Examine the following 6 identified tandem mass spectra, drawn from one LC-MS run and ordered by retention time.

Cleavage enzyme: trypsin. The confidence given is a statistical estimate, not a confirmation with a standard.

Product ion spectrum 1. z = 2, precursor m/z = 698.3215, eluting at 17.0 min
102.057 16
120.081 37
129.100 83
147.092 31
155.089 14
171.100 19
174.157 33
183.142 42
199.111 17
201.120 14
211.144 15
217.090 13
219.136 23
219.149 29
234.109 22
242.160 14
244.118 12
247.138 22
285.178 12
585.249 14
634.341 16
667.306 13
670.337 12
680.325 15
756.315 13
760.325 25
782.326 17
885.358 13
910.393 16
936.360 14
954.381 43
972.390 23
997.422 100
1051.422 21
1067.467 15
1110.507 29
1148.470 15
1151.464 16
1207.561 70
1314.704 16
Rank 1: STPLSQDEFESR
Assignment confidence: confident, 99%
Runners-up: -
Ions assigned: 120.081 -> immonium F | 667.306 -> y5 | 782.326 -> y6 | 910.393 -> y7 | 997.422 -> y8 | 1110.507 -> y9 | 1207.561 -> y10

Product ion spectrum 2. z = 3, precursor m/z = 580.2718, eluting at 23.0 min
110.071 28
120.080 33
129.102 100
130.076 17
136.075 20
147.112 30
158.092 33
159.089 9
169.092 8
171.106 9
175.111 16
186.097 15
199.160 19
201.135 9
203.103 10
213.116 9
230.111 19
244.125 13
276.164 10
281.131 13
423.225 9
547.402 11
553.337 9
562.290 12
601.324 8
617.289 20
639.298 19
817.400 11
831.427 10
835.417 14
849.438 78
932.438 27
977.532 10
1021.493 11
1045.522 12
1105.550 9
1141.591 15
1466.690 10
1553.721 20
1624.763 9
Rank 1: NASDNEMKPLTDFEK
Assignment confidence: confident, 99%
Runners-up: -
Ions assigned: 120.080 -> immonium F | 129.102 -> y1-H2O | 147.112 -> y1 | 158.092 -> a2 | 423.225 -> y3 | 639.298 -> y5 | 831.427 -> y7-H2O | 849.438 -> y7 | 977.532 -> y8 | 1466.690 -> y12 | 1553.721 -> y13 | 1624.763 -> y14

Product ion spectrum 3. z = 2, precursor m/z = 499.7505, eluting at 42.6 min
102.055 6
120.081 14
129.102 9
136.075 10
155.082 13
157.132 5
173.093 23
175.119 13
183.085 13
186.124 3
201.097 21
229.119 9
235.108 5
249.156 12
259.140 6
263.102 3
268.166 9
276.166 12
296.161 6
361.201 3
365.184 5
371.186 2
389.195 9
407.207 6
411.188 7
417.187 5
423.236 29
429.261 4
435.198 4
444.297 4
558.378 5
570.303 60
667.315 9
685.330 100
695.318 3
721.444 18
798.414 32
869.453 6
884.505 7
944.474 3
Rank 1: EAIDFFTR
Assignment confidence: confident, 99%
Runners-up: -
Ions assigned: 102.055 -> a1 | 120.081 -> immonium F | 173.093 -> a2 | 175.119 -> y1 | 229.119 -> internal-ID | 235.108 -> internal-DF-CO | 259.140 -> y2-NH3 | 263.102 -> internal-DF | 276.166 -> y2 | 296.161 -> b3-H2O | 411.188 -> b4-H2O | 423.236 -> y3 | 570.303 -> y4 | 667.315 -> y5-H2O | 685.330 -> y5 | 798.414 -> y6 | 869.453 -> y7

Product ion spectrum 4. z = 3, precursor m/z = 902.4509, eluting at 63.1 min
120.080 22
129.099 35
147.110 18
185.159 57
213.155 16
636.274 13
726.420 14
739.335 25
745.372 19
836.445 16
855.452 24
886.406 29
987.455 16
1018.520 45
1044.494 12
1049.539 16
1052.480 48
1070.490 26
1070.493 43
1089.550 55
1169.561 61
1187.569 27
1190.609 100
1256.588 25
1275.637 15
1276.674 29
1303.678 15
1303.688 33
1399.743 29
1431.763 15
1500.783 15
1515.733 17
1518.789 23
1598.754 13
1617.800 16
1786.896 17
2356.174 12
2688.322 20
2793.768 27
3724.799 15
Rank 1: AAAHSSDVFTTVSQITAYESEHLLK
Assignment confidence: confident, 99%
Runners-up: -
Ions assigned: 120.080 -> immonium F | 147.110 -> y1 | 726.420 -> y6 | 739.335 -> b8 | 855.452 -> y7 | 886.406 -> b9 | 987.455 -> b10 | 1018.520 -> y8 | 1070.490 -> b11-H2O | 1089.550 -> y9 | 1169.561 -> b12-H2O | 1187.569 -> b12 | 1190.609 -> y10 | 1256.588 -> b13-H2O | 1303.688 -> y11 | 1431.763 -> y12 | 1500.783 -> y13-H2O | 1515.733 -> b15 | 1518.789 -> y13 | 1598.754 -> b16-H2O

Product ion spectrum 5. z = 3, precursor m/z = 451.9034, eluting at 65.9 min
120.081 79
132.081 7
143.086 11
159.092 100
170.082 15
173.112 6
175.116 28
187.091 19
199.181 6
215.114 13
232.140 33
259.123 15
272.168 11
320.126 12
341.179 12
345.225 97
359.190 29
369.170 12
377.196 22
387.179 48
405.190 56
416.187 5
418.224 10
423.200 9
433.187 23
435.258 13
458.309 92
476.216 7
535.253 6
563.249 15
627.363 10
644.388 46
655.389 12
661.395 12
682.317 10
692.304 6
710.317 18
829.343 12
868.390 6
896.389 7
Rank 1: DKDGFFWILGR
Assignment confidence: confident, 99%
Runners-up: -
Ions assigned: 120.081 -> immonium F | 159.092 -> immonium W | 175.116 -> y1 | 215.114 -> y2-NH3 | 232.140 -> y2 | 320.126 -> internal-DGF | 345.225 -> y3 | 458.309 -> y4 | 535.253 -> a5 | 563.249 -> b5 | 627.363 -> y5-NH3 | 644.388 -> y5 | 682.317 -> a6 | 692.304 -> b6-H2O | 710.317 -> b6 | 896.389 -> b7

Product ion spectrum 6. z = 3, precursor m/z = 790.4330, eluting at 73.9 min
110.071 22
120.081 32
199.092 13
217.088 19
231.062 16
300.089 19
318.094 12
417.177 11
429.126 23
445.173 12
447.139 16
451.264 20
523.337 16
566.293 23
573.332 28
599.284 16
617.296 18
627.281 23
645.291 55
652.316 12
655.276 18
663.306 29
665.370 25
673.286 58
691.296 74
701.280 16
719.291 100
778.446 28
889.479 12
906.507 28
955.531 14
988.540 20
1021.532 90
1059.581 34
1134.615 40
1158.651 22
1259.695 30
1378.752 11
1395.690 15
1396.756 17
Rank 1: QEGFALTLLHTVASTNLPLSTR
Assignment confidence: fairly confident, 90%
Runners-up: -
Ions assigned: 110.071 -> immonium H | 120.081 -> immonium F | 445.173 -> b4-NH3 | 451.264 -> y8++ | 573.332 -> y5 | 955.531 -> b9-H2O | 988.540 -> y9 | 1059.581 -> y10 | 1158.651 -> y11 | 1259.695 -> y12 | 1378.752 -> y13-H2O | 1396.756 -> y13
Probable co-eluting peptide: DDSEIDQLVDYLR/2 at m/z 790.88, with 231.062 -> b2 | 318.094 -> b3 | 447.139 -> b4 | 566.293 -> y4 | 778.446 -> y6 | 906.507 -> y7 | 1021.532 -> y8 | 1134.615 -> y9